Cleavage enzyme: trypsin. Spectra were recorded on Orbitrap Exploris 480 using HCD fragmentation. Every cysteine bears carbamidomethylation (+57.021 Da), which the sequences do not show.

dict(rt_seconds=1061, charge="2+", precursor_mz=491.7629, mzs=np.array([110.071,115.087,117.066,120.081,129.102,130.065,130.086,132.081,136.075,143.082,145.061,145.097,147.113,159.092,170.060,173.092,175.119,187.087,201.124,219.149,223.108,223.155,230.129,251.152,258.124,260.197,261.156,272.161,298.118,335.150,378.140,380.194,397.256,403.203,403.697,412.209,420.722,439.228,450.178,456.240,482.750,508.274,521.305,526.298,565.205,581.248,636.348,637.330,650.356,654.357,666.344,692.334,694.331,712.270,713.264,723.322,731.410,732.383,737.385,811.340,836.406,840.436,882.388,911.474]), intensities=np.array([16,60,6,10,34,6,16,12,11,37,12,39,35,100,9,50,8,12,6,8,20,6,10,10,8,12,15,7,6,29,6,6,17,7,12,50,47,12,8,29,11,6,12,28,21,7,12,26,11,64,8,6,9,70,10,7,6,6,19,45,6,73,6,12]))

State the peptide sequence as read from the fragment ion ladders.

The precursor m/z of 491.7629 at charge 2+ translates to a neutral mass of 981.511 Da.

From a start of water plus a proton (19.018), the y ions read from the C-terminal end:
y1 147.113: +128.095 = K
y2 260.197: +113.084 = L/I
y3 397.256: +137.059 = H
y4 526.298: +129.042 = E
y5 654.357: +128.059 = Q
y6 840.436: +186.079 = W
y7 911.474: +71.038 = A
Step from the last y ion to MH+: 71.04 = A

Reading from the N-terminal end, the b series starts at a proton (1.007):
b2 143.082: +142.075 = a gap consistent with A + A
b(n) 723.322: +580.240 = a gap, not read here
b(n) 836.406: +113.084 = L/I
Final b -> MH+ less water: 128.10 = K

Match = AAWQEHLK, mass (calc.) = 981.503 Da. The mass differences alone cannot distinguish L from I.

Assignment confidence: 90%
Explained peaks: Imm-H (110.071); a2 (115.087); y1-H2O (129.102); y1-NH3 (130.086); b2 (143.082); y1 (147.113); Imm-W (159.092); int HL-CO (223.155); int AW-CO (230.129); int HL (251.152); int AW (258.124); y2 (260.197); int EHL (380.194); y3 (397.256); y6-NH3^2 (412.209); y6^2 (420.722); y7^2 (456.240); p-H2O^2 (482.750); y4 (526.298); int WQEH (581.248); y5-H2O (636.348); y5-NH3 (637.330); y5 (654.357); b6 (723.322); b7 (836.406); y6 (840.436); y7 (911.474)